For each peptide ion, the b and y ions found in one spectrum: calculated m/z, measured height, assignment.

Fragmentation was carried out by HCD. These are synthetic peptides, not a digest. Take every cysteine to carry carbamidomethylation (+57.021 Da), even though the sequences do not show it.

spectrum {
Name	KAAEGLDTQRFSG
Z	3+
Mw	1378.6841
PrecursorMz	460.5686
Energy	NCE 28
[163.071,0.299] = y2+
[200.139,0.041] = b2+
[200.613,0.005] = b4++
[271.176,0.073] = b3+
[285.666,0.031] = b6++
[297.653,0.036] = y5++
[310.140,0.057] = y3+
[343.179,0.042] = b7++
[348.177,0.212] = y6++
[393.703,0.078] = b8++
[400.219,0.137] = b4+
[405.691,0.037] = y7++
[457.241,1.000] = b5+
[462.233,0.005] = y8++
[466.241,0.479] = y4+
[535.783,0.382] = b10++
[570.325,0.484] = b6+
[594.299,0.571] = y5+
[609.317,0.256] = b11++
[652.833,0.156] = b12++
[685.352,0.417] = b7+
[695.347,0.456] = y6+
[786.399,0.027] = b8+
[810.374,0.322] = y7+
[914.458,0.005] = b9+
}

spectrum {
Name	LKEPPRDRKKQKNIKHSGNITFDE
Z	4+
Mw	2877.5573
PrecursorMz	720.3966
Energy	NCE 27
[148.060,0.521] = y1+
[263.087,0.712] = y2+
[371.229,0.046] = b3+
[410.156,0.237] = y3+
[511.203,0.071] = y4+
[620.715,0.034] = b15+++
[752.433,0.194] = b19+++
[790.128,0.748] = b20+++
[823.810,0.935] = b21+++
[872.833,1.000] = b22+++
[911.175,0.818] = b23+++
}

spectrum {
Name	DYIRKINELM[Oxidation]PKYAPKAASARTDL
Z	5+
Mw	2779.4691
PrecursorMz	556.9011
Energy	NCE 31
[132.102,0.161] = y1+
[279.098,0.088] = b2+
[331.677,0.031] = y6++
[367.196,0.064] = y7++
[395.235,0.100] = b6++
[402.714,0.042] = y8++
[452.256,0.023] = b7++
[466.762,0.018] = y9++
[496.944,0.038] = y14+++
[504.278,0.061] = y4+
[515.288,0.186] = y10++
[516.777,0.083] = b8++
[545.956,0.028] = y15+++
[550.807,0.070] = y11++
[560.964,0.062] = b13+++
[573.319,0.112] = b9++
[575.315,0.324] = y5+
[583.650,0.044] = y16+++
[584.643,0.250] = b14+++
[616.994,0.196] = b15+++
[632.338,0.279] = y12++
[646.837,0.097] = b10++
[659.692,0.288] = b16+++
[662.347,1.000] = y6+
[664.679,0.230] = y18+++
[676.378,0.152] = b5+
[683.371,0.094] = b17+++
[696.386,0.042] = y13++
[733.384,0.686] = y7+
[744.912,0.156] = y14++
[759.411,0.051] = b12++
[789.462,0.038] = b6+
[804.421,0.397] = y8+
[845.456,0.032] = b22+++
[876.461,0.154] = b14++
[932.516,0.035] = y9+
}

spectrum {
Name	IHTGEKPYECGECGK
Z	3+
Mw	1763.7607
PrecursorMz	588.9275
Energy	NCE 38
[147.113,0.136] = y1+
[204.134,0.191] = y2+
[251.150,1.000] = b2+
[352.198,0.096] = b3+
[364.165,0.375] = y3+
[493.208,0.040] = y4+
[538.262,0.033] = b5+
[550.213,0.365] = y9++
[550.229,0.365] = y5+
[614.260,0.111] = y10++
[707.292,0.070] = y12++
[710.260,0.300] = y6+
[757.816,0.237] = y13++
[839.302,0.224] = y7+
[1002.366,0.197] = y8+
[1099.418,0.666] = y9+
}

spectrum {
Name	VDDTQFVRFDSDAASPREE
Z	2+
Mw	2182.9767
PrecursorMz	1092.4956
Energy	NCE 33
[215.103,0.019] = b2+
[330.130,0.031] = b3+
[431.177,0.051] = b4+
[530.257,0.161] = y4+
[559.236,0.047] = b5+
[612.288,0.013] = b10++
[617.289,0.050] = y5+
[688.326,0.051] = y6+
[690.313,0.017] = y12++
[706.304,0.052] = b6+
[739.847,0.033] = y13++
[759.363,0.758] = y7+
[805.373,0.023] = b7+
[813.381,0.039] = y14++
[874.390,0.035] = y8+
[877.411,0.038] = y15++
[927.935,1.000] = y16++
[954.448,0.094] = b17++
[961.422,0.448] = y9+
[985.448,0.798] = y17++
[1018.969,0.085] = b18++
[1076.449,0.066] = y10+
[1108.542,0.018] = b9+
[1223.569,0.382] = b10+
[1425.628,0.374] = b12+
[1496.665,0.022] = b13+
[1567.702,0.045] = b14+
[1654.734,0.080] = b15+
}